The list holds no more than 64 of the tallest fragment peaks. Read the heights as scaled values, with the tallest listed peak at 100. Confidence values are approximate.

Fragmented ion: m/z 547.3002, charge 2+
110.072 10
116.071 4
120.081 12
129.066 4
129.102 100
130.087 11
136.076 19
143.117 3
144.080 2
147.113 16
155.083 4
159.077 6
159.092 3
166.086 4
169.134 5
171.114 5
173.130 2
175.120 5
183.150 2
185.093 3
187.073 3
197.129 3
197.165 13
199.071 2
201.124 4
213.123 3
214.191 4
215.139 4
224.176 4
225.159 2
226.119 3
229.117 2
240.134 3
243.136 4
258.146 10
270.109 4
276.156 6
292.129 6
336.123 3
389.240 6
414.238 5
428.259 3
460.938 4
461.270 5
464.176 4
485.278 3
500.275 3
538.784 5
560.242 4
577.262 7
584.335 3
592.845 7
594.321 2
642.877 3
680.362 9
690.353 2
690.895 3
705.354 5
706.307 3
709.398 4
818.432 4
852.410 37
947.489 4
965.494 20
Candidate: KIGDYQLEK (99%)
PTMs: none
Formula: C49H80N12O16
Theoretical neutral mass: 1092.5815 Da
Intensity explained: 59%
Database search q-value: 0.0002
Measured neutral mass: 1092.586 Da
Residues the ladder does not order: G3-D4, Y5-Q6
Assignments: 147.113: y1+ +K, 276.156: y2+ +E, 389.240: y3+ +L, 680.362: y5+ +YQ, 852.410: y7+ +GD, 965.494: y8+ +I, 414.238: b4+, 705.354: b6+ +YQ, 947.489: b8+ +LE, 129.102: y1-H2O+, 130.087: y1-NH3+, 258.146: y2-H2O+, 500.275: y4-NH3+, 224.176: b2-H2O+, 225.159: b2-NH3+, 214.191: a2+, 538.784: precursor-NH3++, 464.176: int. GDYQ, 136.076: imm. Y

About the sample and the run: Digestion was done with trypsin. Spectra from Q Exactive, fragmentation method HCD.